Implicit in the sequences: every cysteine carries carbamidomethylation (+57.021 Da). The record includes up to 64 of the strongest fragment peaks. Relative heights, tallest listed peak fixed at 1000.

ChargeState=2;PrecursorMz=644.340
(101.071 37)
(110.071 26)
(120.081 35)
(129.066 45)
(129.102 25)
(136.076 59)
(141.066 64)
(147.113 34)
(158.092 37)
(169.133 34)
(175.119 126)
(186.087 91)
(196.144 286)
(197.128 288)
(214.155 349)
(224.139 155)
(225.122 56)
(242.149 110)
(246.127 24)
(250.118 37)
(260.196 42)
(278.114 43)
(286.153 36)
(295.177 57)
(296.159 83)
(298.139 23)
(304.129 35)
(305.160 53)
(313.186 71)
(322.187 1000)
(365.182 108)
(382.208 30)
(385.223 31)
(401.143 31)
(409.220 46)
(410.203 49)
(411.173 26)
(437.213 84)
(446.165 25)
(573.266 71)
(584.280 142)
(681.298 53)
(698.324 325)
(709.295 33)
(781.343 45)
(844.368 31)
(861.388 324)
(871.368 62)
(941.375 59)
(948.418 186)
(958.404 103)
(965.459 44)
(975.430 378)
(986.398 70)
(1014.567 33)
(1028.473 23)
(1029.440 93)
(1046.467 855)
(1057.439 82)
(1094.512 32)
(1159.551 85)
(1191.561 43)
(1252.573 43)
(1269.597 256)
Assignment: CLHFLVEELK, probability 0.50 / QISRTRCGGPR, probability 0.10 / another sequence or form, probability 0.40
Observed mass: 1286.665 Da
Peak identities under the best match:
y1	147.11
y2	260.20
y8	1014.57
b3	411.17
b8	1028.47
y1-18	129.10
a2	246.13
imm(H)	110.07
imm(F)	120.08
Probable co-eluting peptide: QLANYNFDFR, charge 2, m/z 644.31; its peaks: y1 175.12, b2 242.15, b3 313.19, y2 322.19, y3 437.21, y4 584.28, y5 698.32, y6 861.39, y7 975.43, y8 1046.47, y9 1159.55

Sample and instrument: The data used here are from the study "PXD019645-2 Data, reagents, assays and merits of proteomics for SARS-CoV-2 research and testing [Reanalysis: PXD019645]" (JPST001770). Proteins were subjected to digestion with trypsin. Instrument = Orbitrap Fusion Lumos.